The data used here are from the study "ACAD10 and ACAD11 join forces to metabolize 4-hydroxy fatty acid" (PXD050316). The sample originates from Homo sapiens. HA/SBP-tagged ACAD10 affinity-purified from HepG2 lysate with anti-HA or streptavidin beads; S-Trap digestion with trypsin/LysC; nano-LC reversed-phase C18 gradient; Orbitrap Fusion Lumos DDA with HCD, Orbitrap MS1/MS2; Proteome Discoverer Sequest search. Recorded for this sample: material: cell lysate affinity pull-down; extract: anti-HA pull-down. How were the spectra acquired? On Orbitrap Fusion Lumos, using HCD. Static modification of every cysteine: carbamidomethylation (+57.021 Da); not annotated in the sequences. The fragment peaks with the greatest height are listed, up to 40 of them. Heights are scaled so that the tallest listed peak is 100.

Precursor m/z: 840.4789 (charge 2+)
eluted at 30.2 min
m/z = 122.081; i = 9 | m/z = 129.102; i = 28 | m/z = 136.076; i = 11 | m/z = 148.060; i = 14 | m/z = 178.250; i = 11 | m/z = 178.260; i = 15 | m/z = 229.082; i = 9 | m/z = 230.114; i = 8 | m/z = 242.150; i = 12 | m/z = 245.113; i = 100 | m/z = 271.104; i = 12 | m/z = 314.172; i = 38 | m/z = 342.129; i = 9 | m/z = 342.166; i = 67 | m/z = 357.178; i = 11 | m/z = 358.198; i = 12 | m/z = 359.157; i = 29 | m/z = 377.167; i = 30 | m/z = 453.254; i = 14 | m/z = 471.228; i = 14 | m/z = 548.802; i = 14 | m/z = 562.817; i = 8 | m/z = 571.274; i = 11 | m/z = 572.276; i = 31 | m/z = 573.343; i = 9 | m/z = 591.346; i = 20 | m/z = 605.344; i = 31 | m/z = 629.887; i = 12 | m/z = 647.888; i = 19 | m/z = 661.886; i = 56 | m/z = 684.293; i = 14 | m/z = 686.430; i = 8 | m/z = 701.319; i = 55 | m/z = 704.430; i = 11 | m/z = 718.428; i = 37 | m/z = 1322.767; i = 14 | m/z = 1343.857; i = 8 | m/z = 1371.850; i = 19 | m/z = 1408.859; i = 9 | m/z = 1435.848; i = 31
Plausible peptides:
1. VVKTHLRDM(+15.99)IILPE 90%
Precursor mass error: -0.5 ppm
Explained intensity: 38%
Bond coverage: 5 of 13
From protein: Small ribosomal subunit protein uS19 (RPS15, P62841)
Position in protein: 75-88
Protein's organism: Homo sapiens
Order not shown by the fragments: V1-M9
Explained peaks: 148.060 = y1; 245.113 = y2; 358.198 = y3; 548.802 = b9^2+; 605.344 = b10^2+; 661.886 = b11^2+; 718.428 = b12^2+; 1322.767 = b11; 1371.850 = b12-CH4SO; 1435.848 = b12